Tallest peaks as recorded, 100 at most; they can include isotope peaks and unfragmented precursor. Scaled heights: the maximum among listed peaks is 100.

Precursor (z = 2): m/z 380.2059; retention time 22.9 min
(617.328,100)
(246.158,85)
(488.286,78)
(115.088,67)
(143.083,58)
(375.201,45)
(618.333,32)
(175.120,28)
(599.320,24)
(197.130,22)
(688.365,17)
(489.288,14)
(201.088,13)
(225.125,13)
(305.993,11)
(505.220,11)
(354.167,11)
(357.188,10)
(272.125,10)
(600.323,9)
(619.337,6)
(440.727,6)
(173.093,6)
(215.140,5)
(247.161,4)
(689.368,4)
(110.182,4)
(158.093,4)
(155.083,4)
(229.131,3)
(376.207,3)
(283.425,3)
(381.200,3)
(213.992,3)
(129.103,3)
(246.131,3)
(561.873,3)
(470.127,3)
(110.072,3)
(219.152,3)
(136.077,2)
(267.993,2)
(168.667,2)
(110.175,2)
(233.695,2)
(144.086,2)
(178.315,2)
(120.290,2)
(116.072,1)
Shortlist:
#1 AAELEAR (0.99)
Chemical formula: C31H54N10O12
Calculated monoisotopic mass: 758.3923 Da
Explained intensity: 83%
Cleavages seen: 6 of 6
Protein: Vimentin-type intermediate filament-associated coiled-coil protein (VMAC, Q2NL98)
Protein positions: 23-29
Precursor neutral mass: 758.397 Da
Interpreted peaks:
* 175.120 = y1 +R
* 246.158 = y2 +A
* 375.201 = y3 +E
* 488.286 = y4 +L
* 617.328 = y5 +E
* 688.365 = y6 +A
* 143.083 = b2 +AA
* 272.125 = b3 +E
* 158.093 = y1-NH3
* 229.131 = y2-NH3
* 357.188 = y3-H2O
* 599.320 = y5-H2O
* 115.088 = a2
* 173.093 = internal-AE-CO
* 201.088 = internal-AE
* 144.086 = b2 isotope
* 247.161 = y2 isotope
* 376.207 = y3 isotope
* 489.288 = y4 isotope
* 600.323 = y5-H2O isotope
* 618.333 = y5 isotope
* 619.337 = y5 2nd isotope
* 689.368 = y6 isotope

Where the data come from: The sample was taken from Homo sapiens. Cleaved with trypsin. Fragmentation was carried out by HCD.